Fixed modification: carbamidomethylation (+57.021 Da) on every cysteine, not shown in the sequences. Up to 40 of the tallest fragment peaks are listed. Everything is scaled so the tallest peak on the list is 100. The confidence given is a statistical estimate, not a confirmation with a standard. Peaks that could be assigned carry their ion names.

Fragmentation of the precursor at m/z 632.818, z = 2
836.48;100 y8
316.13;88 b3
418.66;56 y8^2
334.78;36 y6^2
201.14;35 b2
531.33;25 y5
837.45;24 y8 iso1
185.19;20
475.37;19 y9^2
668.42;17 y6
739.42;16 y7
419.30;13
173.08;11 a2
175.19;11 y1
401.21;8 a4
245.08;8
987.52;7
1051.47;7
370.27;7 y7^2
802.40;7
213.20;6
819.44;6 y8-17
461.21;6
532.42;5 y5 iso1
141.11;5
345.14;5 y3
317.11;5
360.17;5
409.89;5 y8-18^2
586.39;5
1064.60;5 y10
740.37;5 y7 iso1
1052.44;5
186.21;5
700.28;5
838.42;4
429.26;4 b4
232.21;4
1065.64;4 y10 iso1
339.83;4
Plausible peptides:
1. AEDLPAHGEAVR (confident)
Modifications: none; Bonds covered: 8 of 11; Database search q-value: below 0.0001; Protein: Histidinol dehydrogenase (hisD, A0QX81); Protein's organism: Mycolicibacterium smegmatis; Precursor neutral mass: 1263.621 Da; Stretches of unproven order: A1-E2, G8-E9, A10-V11

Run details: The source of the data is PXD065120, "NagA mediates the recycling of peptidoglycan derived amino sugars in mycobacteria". The specimen is from Mycolicibacterium smegmatis. Sample conditions: material: whole cells; medium: Middlebrook 7H9; time: mid-exponential phase (OD600 0.8); genotype: wild type. Peptides were generated by digestion with trypsin. Acquisition instrument: Orbitrap Fusion. Expect fragment mass errors of up to 0.5 m/z.